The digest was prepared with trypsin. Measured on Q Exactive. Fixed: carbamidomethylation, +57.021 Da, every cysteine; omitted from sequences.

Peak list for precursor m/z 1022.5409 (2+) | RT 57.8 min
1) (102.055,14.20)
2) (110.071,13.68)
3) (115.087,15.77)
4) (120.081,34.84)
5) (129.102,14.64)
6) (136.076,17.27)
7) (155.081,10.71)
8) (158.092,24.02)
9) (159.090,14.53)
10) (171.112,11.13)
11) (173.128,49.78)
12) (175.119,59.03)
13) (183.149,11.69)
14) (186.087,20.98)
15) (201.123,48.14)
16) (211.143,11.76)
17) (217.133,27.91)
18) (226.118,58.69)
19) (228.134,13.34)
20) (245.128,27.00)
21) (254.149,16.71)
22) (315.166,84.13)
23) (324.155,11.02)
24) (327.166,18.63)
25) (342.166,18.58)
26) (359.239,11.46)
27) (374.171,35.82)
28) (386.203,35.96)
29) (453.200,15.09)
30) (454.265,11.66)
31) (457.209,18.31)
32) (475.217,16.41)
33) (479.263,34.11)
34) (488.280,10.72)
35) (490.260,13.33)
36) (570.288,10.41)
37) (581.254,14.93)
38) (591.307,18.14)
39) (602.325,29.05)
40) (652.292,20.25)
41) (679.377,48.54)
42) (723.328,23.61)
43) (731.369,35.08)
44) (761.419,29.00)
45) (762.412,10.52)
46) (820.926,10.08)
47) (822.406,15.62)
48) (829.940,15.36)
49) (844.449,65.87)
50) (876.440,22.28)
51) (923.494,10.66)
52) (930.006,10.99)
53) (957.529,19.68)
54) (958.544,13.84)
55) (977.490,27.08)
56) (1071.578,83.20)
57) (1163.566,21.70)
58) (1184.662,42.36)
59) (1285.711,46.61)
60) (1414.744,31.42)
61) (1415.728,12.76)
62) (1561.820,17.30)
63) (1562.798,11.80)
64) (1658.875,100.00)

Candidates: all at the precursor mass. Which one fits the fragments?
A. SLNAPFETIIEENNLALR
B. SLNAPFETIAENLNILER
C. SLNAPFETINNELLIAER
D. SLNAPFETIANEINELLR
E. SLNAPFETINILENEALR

Result: E, SLNAPFETINILENEALR. b and y ions with a match: 12 for A, 11 for B, 13 for C, 11 for D and 17 for E.

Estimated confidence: near certain
Ions assigned: immonium E 102.055, immonium F 120.081, y1-NH3 158.092, a2 173.128, y1 175.119, int(NA) 186.087, b2 201.123, int(PF-CO) 217.133, int(LN) 228.134, int(PF) 245.128, b3 315.166, y3 359.239, int(PFE) 374.171, b4 386.203, int(PFET) 475.217, y4 488.280, y5 602.325, y6 731.369, y14++ 829.940, y7 844.449, y8 957.529, y9 1071.578, y10 1184.662, y11 1285.711, y12 1414.744, y13 1561.820, y14 1658.875